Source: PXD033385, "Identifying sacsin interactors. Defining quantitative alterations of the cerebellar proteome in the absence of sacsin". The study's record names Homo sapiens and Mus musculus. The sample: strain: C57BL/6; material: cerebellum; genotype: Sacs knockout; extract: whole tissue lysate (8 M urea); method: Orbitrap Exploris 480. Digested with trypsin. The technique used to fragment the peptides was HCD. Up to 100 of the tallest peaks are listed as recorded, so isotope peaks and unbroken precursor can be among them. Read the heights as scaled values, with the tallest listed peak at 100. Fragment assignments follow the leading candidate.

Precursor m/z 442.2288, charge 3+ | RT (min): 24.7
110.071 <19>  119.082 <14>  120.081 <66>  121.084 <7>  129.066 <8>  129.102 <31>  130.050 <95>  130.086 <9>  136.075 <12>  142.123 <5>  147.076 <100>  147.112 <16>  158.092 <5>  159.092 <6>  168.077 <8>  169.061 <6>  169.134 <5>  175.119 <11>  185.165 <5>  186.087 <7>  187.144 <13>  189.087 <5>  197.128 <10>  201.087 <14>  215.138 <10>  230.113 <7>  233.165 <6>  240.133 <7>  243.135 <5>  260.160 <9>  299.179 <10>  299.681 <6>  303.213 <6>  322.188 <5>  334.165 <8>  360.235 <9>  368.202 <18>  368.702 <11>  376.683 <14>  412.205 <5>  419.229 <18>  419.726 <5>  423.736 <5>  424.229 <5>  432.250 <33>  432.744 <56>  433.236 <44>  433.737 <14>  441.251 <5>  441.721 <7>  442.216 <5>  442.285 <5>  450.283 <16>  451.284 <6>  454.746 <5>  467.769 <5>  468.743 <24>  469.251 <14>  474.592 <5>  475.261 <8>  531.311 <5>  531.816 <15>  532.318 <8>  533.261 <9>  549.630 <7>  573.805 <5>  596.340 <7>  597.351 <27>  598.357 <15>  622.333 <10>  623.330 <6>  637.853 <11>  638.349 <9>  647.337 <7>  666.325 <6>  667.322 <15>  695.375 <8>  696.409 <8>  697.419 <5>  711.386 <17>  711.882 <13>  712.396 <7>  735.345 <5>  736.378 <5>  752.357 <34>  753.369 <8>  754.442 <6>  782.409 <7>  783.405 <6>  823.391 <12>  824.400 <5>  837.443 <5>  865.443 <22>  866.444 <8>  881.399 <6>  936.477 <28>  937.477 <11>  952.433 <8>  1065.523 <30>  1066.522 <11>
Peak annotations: 147.076 [y1 +Q]; 260.160 [y2 +L]; 752.357 [b6]; 376.683 [b6^2+]; 865.443 [b7 +I]; 936.477 [b8 +A]; 468.743 [b8^2+]; 1065.523 [b9 +E]; 533.261 [b9^2+]; 129.066 [y1-18]; 130.050 [y1-17]; 243.135 [y2-17]; 837.443 [a7]; 110.071 [immonium H]; 866.444 [b7 isotope]; 937.477 [b8 isotope]; 1066.522 [b9 isotope]
Candidate: KVHEEEIAELQ - 99%
Precursor error: -1.9 ppm; Intensity explained: 32%; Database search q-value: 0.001; Measured neutral mass: 1323.665 Da; Termini: one end was not made by the enzyme; Residues the ladder does not order: K1-E6